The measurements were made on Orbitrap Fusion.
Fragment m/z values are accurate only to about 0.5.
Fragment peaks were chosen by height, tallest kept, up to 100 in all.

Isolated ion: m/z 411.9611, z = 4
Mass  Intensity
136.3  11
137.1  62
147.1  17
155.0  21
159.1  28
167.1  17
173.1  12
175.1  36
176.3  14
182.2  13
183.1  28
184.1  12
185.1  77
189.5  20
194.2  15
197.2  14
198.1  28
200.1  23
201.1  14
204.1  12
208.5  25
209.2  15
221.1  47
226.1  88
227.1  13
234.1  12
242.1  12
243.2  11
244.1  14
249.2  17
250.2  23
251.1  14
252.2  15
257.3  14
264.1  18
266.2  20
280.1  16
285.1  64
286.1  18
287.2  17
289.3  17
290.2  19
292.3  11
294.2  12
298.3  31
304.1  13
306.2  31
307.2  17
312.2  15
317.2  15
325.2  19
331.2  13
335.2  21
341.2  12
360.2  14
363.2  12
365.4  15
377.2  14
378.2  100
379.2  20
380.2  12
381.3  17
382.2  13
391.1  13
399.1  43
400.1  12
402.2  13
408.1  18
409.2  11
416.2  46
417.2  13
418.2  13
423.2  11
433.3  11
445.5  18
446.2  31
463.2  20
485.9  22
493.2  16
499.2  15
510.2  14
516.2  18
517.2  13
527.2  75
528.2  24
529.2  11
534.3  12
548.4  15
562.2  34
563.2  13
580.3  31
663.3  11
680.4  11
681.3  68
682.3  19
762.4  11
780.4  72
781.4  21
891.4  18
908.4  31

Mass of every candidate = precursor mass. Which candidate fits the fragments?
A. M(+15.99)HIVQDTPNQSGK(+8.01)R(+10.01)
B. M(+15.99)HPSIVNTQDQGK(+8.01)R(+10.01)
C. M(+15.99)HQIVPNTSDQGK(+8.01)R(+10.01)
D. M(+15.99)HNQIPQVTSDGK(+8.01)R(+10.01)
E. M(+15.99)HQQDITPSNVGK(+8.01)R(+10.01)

D, M(+15.99)HNQIPQVTSDGK(+8.01)R(+10.01).

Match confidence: very high, 99%
Explained peaks:
* 378.2 = y3
* 185.1 = y1
* 527.2 = b4
* 780.4 = y7
* 681.3 = y6
* 285.1 = b2
* 416.2 = y11^3
* 399.1 = b3
* 580.3 = y5
* 908.4 = y8
* 528.2 = b4+i
* 781.4 = y7+i
* 379.2 = y3+i
* 682.3 = y6+i
* 264.1 = b4^2
* 493.2 = y4
* 400.1 = b3+i
* 433.3 = b7^2